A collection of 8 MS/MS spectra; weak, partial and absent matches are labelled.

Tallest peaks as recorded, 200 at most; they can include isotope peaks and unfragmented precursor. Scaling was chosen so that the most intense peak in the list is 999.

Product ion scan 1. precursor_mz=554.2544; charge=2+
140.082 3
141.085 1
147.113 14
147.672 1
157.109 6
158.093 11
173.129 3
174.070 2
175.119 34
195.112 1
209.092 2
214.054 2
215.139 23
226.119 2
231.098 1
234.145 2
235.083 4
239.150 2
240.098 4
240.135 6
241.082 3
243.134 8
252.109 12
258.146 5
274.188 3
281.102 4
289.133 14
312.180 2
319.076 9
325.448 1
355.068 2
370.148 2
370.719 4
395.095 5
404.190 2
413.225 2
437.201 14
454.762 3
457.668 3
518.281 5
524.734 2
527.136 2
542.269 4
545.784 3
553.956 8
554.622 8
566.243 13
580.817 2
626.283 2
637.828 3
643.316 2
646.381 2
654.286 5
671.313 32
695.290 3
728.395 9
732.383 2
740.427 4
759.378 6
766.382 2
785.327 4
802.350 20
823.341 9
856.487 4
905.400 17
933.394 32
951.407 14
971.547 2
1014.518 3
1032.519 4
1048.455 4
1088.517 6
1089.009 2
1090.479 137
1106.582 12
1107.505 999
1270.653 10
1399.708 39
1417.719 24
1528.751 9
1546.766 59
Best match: RQQEEMMR (90%)
PTMs: none
Precursor mass error: -1.7 ppm
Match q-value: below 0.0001
Fragment assignments: precursor = 1107.505 | y(1) = 175.119 | b(5) = 671.313 | b(7) = 933.394 | b(6) = 802.350 | a(7) = 905.400 | y(3) = 437.201 | y(2)-NH3 = 289.133 | y(7) = 951.407 | y(4) = 566.243 | y(1)-NH3 = 158.093 | y(6) = 823.341 | y(1)-H2O = 157.109 | b(5)-NH3 = 654.286 | b(4) = 542.269 | b(6)-NH3 = 785.327 | y(5) = 695.290 | a(5) = 643.316 | b(3) = 413.225

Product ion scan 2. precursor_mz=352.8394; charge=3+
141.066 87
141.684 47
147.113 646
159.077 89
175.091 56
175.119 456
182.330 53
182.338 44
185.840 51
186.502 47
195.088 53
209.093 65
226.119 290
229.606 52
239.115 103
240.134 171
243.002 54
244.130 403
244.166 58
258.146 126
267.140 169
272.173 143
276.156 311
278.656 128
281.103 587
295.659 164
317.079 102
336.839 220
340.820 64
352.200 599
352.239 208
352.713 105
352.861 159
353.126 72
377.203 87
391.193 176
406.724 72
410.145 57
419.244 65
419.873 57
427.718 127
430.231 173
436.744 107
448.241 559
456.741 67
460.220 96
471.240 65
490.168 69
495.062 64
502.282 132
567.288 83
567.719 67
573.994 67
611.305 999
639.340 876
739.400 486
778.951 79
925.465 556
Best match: MADKYATEK (99%)
PTMs: none
Precursor mass error: +0.6 ppm
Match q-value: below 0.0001
Fragment assignments: y(5) = 611.305 | y(1) = 147.113 | y(4) = 448.241 | y(8) = 925.465 | y(6) = 739.400 | int. DK = 244.130 | y(2) = 276.156 | y(4)-H2O = 430.231 | y(7)++ = 427.718 | y(2)-H2O = 258.146 | y(3) = 377.203 | a(2) = 175.091

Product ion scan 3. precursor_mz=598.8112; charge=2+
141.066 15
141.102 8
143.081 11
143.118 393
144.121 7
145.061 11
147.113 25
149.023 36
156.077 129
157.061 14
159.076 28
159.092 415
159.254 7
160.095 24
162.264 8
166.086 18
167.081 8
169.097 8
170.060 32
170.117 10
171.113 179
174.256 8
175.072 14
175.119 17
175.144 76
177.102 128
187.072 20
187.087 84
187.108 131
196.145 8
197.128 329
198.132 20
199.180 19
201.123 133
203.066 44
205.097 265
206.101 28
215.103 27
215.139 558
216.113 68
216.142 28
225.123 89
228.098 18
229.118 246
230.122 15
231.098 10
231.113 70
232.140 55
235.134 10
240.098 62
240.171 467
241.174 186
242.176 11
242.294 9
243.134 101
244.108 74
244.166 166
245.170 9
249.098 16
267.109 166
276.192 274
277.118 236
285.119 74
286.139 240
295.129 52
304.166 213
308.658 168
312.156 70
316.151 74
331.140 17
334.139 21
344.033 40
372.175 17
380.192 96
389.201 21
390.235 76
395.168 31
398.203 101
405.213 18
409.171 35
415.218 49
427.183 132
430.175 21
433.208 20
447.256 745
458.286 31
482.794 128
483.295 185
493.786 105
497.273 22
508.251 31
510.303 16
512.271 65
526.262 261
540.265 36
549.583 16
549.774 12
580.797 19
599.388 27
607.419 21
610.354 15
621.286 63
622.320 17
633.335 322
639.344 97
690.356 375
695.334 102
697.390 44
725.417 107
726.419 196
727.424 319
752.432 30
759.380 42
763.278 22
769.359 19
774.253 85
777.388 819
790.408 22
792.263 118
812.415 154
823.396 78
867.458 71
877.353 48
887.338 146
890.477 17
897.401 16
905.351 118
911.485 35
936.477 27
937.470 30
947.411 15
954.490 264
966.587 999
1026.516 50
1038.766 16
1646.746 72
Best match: ELSDIIHEQI (85%)
PTMs: none
Precursor mass error: -0.5 ppm
Fragment assignments: a(2) = 215.139 | y(8) = 954.490 | y(4) = 526.262 | b(4)-H2O = 427.183 | b(2) = 243.134 | y(5) = 639.344 | b(2)-H2O = 225.123 | y(7) = 867.458 | b(3)-H2O = 312.156 | b(5)-H2O = 540.265 | y(4)-H2O = 508.251 | y(6) = 752.432 | b(8) = 937.470 | a(2) isotope = 216.142 | y(8)-H2O = 936.477 | b(7)-H2O = 790.408 | y(3) = 389.201 | y(3)-NH3 = 372.175 | y(5)-NH3 = 622.320

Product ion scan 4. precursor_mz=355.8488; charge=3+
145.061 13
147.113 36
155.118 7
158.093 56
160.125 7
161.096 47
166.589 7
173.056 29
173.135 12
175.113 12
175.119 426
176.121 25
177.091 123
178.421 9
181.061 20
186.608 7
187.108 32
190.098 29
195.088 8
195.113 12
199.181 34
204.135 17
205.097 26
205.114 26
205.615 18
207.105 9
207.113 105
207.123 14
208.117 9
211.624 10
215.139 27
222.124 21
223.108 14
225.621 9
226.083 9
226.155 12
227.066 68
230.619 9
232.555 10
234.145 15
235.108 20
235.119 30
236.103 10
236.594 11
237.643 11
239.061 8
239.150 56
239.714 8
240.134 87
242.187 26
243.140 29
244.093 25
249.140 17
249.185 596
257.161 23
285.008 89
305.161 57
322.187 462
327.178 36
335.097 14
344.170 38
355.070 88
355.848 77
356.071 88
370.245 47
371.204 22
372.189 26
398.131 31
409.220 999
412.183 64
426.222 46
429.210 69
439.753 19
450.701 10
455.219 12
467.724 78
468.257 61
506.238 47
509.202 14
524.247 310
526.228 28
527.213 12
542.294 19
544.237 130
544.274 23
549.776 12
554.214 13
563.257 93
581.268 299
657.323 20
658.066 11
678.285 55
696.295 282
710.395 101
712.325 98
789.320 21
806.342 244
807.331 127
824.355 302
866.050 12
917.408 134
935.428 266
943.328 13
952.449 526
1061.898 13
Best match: LKQDGDSFR (99%)
PTMs: none
Precursor mass error: -0.5 ppm
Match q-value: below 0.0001
Fragment assignments: y(3) = 409.220 | y(8) = 952.449 | y(2) = 322.187 | y(1) = 175.119 | y(4) = 524.247 | y(7) = 824.355 | y(5) = 581.268 | y(6) = 696.295 | y(8)-NH3 = 935.428 | y(7)-H2O = 806.342 | y(7)-NH3 = 807.331 | int. SF-CO = 207.113 | y(5)-H2O = 563.257 | y(8)-H2O++ = 467.724 | precursor+++ = 355.848 | int. KQDG = 429.210 | y(2)-NH3 = 305.161 | y(1)-NH3 = 158.093 | y(6)-H2O = 678.285 | y(4)-H2O = 506.238 | b(3) = 370.245 | b(4)++ = 243.140 | int. DG = 173.056 | int. KQD = 372.189 | y(3)++ = 205.114 | b(2) = 242.187 | y(1) isotope = 176.121 | int. QD = 244.093 | int. KQ = 257.161 | int. SF = 235.108 | b(6) = 657.323 | b(5) = 542.294 | int. DG-CO = 145.061 | int. SF-CO isotope = 208.117

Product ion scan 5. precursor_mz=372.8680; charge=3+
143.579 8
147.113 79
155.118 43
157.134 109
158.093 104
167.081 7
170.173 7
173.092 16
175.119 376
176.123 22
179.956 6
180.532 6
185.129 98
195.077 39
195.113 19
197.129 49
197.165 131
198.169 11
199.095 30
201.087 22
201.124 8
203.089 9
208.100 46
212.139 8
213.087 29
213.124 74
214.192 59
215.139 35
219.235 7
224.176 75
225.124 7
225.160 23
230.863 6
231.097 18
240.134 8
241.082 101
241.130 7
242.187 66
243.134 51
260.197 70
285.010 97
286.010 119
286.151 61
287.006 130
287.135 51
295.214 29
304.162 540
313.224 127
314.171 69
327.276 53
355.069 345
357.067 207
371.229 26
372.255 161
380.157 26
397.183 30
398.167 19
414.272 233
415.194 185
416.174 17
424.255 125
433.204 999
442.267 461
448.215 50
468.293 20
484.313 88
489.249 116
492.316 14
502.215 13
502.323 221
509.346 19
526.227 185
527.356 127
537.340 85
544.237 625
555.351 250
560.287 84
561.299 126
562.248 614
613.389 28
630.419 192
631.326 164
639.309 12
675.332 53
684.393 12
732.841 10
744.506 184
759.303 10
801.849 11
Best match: KIAELEEER (99%)
PTMs: none
Precursor mass error: -0.1 ppm
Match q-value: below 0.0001
Fragment assignments: y(3) = 433.204 | y(4)-H2O = 544.237 | y(4) = 562.248 | y(2) = 304.162 | b(4) = 442.267 | y(1) = 175.119 | b(5) = 555.351 | a(4) = 414.272 | y(3)-H2O = 415.194 | b(3) = 313.224 | a(5) = 527.356 | b(4)-H2O = 424.255 | int. IA-CO = 157.134 | y(1)-NH3 = 158.093 | int. IA = 185.129 | b(5)-H2O = 537.340 | b(2)-H2O = 224.176 | b(4)-NH3++ = 213.124 | int. IAE = 314.171 | b(2) = 242.187 | y(2)-H2O = 286.151 | a(2) = 214.192 | y(5) = 675.332 | y(2)-NH3 = 287.135 | int. EL = 243.134 | y(3)-H2O++ = 208.100 | int. EL-CO = 215.139 | b(3)-H2O = 295.214 | b(2)-NH3 = 225.160 | int. AE = 201.087 | y(1) isotope = 176.123 | y(3)-NH3 = 416.174 | int. AE-CO = 173.092 | b(6) = 684.393 | y(2)-H2O++ = 143.579 | int. EL-H2O = 225.124

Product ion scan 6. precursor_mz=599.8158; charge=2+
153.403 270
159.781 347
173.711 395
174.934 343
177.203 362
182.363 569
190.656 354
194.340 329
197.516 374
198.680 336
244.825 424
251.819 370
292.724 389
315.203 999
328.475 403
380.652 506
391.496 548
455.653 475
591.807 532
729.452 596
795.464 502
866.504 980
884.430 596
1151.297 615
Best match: ANM(+15.99)PSKPAAPAK (60%)
Fragment assignments: y(3) = 315.203 | y(9) = 866.504 | b(9) = 884.430

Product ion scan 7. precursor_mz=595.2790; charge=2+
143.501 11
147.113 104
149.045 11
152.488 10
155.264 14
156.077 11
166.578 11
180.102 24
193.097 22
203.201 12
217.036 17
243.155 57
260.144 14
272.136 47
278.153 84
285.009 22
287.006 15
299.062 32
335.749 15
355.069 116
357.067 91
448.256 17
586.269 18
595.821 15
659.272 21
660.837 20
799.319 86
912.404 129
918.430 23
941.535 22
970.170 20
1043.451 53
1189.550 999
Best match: RDPEEDGLMK (99%)
PTMs: none
Precursor mass error: -0.9 ppm
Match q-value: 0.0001
Fragment assignments: precursor = 1189.550 | b(8) = 912.404 | y(1) = 147.113 | b(7) = 799.319 | y(2) = 278.153 | b(9) = 1043.451 | b(2) = 272.136 | y(8) = 918.430 | precursor-H2O++ = 586.269 | y(4) = 448.256 | y(2)-H2O = 260.144

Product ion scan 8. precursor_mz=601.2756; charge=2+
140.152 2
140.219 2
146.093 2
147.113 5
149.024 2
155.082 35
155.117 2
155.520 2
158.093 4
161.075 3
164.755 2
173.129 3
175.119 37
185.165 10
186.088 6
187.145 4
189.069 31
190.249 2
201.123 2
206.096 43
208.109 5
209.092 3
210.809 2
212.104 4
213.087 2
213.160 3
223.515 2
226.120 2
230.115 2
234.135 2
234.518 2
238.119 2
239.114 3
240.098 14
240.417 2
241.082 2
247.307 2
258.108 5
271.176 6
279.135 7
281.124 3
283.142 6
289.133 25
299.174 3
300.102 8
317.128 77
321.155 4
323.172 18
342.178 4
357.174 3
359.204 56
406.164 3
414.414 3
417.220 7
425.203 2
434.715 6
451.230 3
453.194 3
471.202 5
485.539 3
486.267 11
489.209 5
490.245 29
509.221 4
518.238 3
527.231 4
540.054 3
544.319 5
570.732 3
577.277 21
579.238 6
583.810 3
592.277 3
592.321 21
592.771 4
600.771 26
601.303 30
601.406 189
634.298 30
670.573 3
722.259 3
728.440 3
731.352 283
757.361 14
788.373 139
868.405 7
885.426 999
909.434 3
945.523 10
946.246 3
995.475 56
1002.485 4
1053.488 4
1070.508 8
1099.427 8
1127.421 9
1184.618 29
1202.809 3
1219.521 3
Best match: MGQPGPGSMPSR (99%)
PTMs: none
Precursor mass error: -1.1 ppm
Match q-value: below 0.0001
Fragment assignments: y(9) = 885.426 | y(7) = 731.352 | y(8) = 788.373 | b(3) = 317.128 | y(3) = 359.204 | y(10)-H2O = 995.475 | y(1) = 175.119 | int. PG = 155.082 | b(2) = 189.069 | y(6) = 634.298 | y(4) = 490.245 | a(3) = 289.133 | y(5) = 577.277 | b(3)-NH3 = 300.102 | y(11) = 1070.508 | y(9)-NH3 = 868.405 | int. GQ = 186.088 | int. GQP = 283.142 | b(5) = 471.202 | y(1)-NH3 = 158.093 | int. GPG = 212.104 | int. PGPGSM = 527.231 | y(3)-NH3 = 342.178 | y(11)-NH3 = 1053.488 | a(2) = 161.075 | y(7)-H2O++ = 357.174 | precursor-H2O++ = 592.277 | b(5)-H2O = 453.194 | int. QP = 226.120

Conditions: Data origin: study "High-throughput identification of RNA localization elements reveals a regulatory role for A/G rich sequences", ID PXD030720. Organism of origin: Mus musculus. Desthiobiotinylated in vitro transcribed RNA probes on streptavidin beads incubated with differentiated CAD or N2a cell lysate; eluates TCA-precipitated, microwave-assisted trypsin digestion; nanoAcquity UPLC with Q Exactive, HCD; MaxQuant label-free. The protease here was trypsin. Spectra were acquired on Q Exactive HF. Fragments with a clear isotope pattern were recalculated as singly charged ions.